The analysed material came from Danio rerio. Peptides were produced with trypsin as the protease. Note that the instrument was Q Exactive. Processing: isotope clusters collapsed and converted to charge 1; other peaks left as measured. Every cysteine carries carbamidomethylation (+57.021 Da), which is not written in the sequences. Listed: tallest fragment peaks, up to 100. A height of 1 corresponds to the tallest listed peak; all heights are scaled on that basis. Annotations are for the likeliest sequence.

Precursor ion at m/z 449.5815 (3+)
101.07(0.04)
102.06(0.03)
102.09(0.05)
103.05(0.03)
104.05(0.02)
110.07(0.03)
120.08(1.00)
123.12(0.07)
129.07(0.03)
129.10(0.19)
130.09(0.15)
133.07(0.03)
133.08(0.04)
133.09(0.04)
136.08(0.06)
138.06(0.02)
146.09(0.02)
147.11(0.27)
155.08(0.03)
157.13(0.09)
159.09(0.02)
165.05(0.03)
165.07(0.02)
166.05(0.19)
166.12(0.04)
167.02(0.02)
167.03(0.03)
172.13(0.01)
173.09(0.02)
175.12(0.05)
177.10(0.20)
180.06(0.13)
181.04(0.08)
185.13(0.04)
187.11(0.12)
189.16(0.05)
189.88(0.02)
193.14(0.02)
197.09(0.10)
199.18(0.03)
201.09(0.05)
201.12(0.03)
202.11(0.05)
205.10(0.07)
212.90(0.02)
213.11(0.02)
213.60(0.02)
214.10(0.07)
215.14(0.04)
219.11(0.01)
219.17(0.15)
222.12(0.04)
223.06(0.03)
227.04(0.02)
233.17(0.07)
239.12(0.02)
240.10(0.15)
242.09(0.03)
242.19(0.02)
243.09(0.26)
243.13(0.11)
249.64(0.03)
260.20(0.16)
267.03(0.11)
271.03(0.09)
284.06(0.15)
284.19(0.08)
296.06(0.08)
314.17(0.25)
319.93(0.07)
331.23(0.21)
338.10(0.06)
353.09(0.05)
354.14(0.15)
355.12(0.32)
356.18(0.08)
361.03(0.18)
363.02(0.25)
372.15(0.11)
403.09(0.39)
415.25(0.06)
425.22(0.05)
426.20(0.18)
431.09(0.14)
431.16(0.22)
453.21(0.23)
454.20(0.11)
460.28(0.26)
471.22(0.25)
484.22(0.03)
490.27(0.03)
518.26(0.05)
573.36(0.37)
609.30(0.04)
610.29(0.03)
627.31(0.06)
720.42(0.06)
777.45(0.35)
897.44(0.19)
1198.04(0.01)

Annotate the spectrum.
imm. F at 120.08 | y5 at 573.36 | y7 at 777.45 | b3-NH3 at 355.12 | y1 at 147.11 | y4 at 460.28 | b4 at 471.22 | DVV internal at 314.17 | b4-H2O at 453.21 | y3 at 331.23 | GF-CO internal at 177.10 | y1-H2O at 129.10 | y2 at 260.20 | b3-H2O at 354.14 | y1-NH3 at 130.09 | b2-NH3 at 240.10 | b3 at 372.15 | LE internal at 243.13 | b4-NH3 at 454.20 | AL-CO internal at 157.13 | GF internal at 205.10 | y6 at 720.42 | b6 at 627.31 | EA internal at 201.09 | AL internal at 185.13 | y3++ at 166.12 | a1 at 101.07 | LE-CO internal at 215.14 | b6-H2O at 609.30 | imm. E at 102.06 | b6-NH3 at 610.29 | b2-H2O at 239.12 | y2-H2O at 242.19 | EA-CO internal at 173.09

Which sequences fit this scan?
QQDVVGFLEALK [0.99]

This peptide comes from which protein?
SH3 domain-binding glutamic acid-rich protein isoform X1 (sh3bgr, A0A8M2BH31), residues 20 to 31.

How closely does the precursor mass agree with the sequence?
Computed m/z 449.5820, giving -1.1 ppm error.

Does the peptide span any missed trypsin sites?
None.

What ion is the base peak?
Peak m/z 120.08 -> imm. F: the immonium ion of phenylalanine.